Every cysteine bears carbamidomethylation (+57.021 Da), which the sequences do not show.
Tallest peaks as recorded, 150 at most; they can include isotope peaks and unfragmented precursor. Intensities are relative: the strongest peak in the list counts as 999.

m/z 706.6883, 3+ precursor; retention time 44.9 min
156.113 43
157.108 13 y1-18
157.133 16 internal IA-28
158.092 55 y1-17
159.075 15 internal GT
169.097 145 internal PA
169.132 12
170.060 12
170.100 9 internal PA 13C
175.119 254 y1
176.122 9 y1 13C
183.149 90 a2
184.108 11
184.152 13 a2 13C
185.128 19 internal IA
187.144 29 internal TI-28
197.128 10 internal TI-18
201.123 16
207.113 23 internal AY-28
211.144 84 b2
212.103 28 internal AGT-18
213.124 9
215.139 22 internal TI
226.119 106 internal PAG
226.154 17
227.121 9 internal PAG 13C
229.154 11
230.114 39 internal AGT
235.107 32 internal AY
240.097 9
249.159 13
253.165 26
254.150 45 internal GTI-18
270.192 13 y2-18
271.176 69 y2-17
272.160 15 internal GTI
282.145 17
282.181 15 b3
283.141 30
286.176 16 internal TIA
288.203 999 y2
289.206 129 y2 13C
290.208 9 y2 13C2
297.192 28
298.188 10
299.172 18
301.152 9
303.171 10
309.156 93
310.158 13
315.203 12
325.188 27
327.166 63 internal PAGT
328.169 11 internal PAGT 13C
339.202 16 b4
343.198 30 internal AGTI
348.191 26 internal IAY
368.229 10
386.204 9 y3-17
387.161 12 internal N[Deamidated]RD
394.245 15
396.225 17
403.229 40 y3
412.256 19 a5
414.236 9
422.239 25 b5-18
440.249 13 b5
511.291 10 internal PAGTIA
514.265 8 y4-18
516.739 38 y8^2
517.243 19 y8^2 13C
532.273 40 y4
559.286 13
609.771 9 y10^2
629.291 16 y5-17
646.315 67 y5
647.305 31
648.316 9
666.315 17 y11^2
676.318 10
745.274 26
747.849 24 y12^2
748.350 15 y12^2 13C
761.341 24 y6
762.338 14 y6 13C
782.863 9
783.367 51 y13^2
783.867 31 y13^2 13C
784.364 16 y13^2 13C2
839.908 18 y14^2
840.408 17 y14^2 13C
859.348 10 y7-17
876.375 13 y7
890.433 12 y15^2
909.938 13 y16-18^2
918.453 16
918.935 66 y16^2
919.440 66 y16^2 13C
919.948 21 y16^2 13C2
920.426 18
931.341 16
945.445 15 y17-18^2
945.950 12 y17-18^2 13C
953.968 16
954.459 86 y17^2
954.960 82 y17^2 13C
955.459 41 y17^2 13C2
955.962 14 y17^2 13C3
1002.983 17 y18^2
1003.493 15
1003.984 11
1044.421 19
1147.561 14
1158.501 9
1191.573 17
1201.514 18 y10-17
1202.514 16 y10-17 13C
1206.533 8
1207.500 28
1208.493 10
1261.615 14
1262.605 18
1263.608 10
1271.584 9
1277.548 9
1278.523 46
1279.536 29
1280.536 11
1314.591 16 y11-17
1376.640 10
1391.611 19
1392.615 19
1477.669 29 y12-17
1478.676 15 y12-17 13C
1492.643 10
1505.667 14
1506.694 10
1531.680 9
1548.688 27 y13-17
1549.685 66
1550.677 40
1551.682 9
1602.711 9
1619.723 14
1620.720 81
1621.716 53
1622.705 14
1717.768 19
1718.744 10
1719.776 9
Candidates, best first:
1. LPAGTIAYLAN[Deamidated]RDDNEDLR (prob. 0.98)
Precursor error: +2.0 ppm; Explained intensity: 73%; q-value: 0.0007; Precursor neutral mass: 2117.043 Da; Residues whose order the peaks leave open: A10-N11

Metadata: Enzyme used for proteolysis: trypsin. Which fragmentation method? HCD.